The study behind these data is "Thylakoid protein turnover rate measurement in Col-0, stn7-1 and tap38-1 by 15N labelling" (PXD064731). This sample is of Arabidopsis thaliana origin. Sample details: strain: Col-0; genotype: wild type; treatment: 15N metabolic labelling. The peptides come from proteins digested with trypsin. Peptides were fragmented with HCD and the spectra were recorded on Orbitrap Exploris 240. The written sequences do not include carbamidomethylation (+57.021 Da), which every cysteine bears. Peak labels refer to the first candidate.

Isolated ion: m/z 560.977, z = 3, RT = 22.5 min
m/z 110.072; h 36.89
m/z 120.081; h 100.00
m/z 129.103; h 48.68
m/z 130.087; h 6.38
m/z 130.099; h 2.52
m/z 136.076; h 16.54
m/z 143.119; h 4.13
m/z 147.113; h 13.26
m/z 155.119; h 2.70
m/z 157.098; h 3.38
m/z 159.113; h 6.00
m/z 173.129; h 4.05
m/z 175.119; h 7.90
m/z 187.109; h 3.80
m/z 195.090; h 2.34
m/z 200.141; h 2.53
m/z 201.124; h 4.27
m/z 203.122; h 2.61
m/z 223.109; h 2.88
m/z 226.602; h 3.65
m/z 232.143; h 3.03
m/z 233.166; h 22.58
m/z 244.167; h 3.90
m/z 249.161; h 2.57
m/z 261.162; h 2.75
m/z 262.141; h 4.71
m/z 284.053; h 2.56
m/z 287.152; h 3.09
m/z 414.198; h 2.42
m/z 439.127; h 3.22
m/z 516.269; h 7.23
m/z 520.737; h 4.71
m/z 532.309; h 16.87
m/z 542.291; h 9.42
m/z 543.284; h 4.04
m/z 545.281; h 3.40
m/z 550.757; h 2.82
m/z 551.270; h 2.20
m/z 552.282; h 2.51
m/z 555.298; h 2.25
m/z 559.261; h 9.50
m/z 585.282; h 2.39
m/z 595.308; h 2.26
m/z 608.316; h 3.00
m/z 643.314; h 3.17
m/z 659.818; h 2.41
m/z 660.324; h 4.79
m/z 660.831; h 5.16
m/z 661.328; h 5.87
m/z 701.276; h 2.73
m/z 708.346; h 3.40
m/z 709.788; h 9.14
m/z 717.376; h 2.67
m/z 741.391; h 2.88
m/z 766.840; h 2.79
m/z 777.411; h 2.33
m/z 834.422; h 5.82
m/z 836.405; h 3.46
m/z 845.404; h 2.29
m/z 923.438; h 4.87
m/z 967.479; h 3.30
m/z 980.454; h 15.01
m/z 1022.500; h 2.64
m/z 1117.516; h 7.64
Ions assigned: 147.113: y1 +K, 262.141: y2 +D, 741.391: y13++, 200.141: b2 +KA, 129.103: y1-H2O, 130.087: y1-NH3, 555.298: precursor-NH3+++, 110.072: immonium H, 120.081: immonium F
Proposed peptide: KASLLFGTHHVVEDK
Match probability: 60%
Other possibilities: other (confidence 40%)
Precursor neutral mass: 1679.909 Da